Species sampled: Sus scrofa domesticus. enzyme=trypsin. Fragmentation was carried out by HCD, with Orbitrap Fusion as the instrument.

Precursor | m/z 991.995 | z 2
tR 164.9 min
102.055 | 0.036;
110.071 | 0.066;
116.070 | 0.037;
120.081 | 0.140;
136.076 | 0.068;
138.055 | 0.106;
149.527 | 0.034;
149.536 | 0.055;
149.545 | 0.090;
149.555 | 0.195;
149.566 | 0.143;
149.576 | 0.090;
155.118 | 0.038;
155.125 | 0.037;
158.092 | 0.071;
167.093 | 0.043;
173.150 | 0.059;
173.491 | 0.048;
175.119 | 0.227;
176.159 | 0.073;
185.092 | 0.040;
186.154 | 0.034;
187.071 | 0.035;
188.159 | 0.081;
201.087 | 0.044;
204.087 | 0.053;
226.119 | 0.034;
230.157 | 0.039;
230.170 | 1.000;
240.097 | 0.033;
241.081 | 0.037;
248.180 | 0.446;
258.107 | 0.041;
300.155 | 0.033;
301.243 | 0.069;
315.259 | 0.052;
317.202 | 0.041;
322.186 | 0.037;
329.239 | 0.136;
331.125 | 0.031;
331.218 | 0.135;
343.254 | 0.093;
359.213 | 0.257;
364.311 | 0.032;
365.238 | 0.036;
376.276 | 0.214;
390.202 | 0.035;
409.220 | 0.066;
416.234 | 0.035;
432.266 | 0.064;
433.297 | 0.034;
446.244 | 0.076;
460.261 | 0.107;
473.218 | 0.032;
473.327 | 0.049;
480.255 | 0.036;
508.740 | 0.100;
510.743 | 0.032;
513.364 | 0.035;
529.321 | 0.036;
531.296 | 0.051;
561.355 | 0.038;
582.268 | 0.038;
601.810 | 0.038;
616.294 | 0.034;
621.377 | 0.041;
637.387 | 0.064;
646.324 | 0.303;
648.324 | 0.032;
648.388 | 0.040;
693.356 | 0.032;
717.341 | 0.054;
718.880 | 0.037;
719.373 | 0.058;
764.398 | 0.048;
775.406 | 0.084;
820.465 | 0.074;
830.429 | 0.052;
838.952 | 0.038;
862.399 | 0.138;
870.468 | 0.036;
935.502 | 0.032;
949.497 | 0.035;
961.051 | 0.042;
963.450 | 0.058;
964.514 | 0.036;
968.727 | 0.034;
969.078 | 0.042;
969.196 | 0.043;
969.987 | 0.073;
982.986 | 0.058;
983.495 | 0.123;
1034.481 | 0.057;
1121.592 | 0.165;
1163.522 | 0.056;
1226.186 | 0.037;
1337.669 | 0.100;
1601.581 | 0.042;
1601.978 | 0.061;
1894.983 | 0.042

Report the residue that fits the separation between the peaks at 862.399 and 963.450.
Here the gap is 101.051, a match for threonine (T) with its residue mass of 101.048.

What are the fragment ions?
175.119 y1, 322.186 y2, 409.220 y3, 480.255 y4, 820.465 y7, 1121.592 y10, 1337.669 y12, 359.213 b1, 460.261 b2, 531.296 b3, 646.324 b4, 862.399 b6, 963.450 b7, 1034.481 b8, 1163.522 b9, 158.092 y1-NH3, 331.218 a1, 432.266 a2, 982.986 parent-H2O++, 102.055 imm. E, 120.081 imm. F, 230.170 cleaved tag, 983.495 parent-H2O++ isotope

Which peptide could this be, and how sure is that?
[+229.1629]-ETADTDTAEQVIASFR, almost certain